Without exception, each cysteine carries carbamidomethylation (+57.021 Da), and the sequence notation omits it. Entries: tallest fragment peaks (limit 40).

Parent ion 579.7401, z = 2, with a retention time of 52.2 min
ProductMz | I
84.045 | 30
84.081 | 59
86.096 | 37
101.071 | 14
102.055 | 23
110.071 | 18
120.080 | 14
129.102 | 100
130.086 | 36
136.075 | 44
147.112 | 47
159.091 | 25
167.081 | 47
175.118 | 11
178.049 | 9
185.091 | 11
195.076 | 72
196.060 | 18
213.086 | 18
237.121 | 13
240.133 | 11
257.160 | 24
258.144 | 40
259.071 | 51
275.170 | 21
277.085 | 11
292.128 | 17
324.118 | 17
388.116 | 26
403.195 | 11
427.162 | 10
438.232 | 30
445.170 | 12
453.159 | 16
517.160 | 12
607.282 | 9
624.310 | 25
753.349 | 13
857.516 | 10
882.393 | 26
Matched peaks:
129.102  y1-H2O
84.081  immonium K-NH3
259.071  b2-H2O
147.112  y1
136.075  immonium Y
258.144  y2-NH3
130.086  y1-NH3
84.045  immonium E-H2O
438.232  y3
388.116  b3-H2O
882.393  y6
159.091  immonium W
624.310  y4
257.160  y2-H2O
102.055  a1
275.170  y2
213.086  b2-CH4SO
292.128  internal-YQ
101.071  immonium Q
753.349  y5
445.170  internal-EEW
517.160  b4-H2O
277.085  b2
427.162  internal-EEW-H2O
607.282  y4-NH3
Proposed peptide: EM(+15.99)EEWYQK, 0.99
PTMs: oxidation on M2; Calculated mass: 1157.4699 Da; Protein match: TFAM (MEDL_12468, A0A8S3QLQ9); Neutral mass: 1157.466 Da

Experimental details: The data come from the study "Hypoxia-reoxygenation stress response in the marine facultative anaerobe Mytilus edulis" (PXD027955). The sample is from Mytilus edulis. Experimental condition: material: digestive gland mitochondria; extract: phosphoprotein enrichment; treatment: hypoxia-reoxygenation (10 min anoxia, 15 min reoxygenation). Digestion enzyme: trypsin. Spectra from Q Exactive.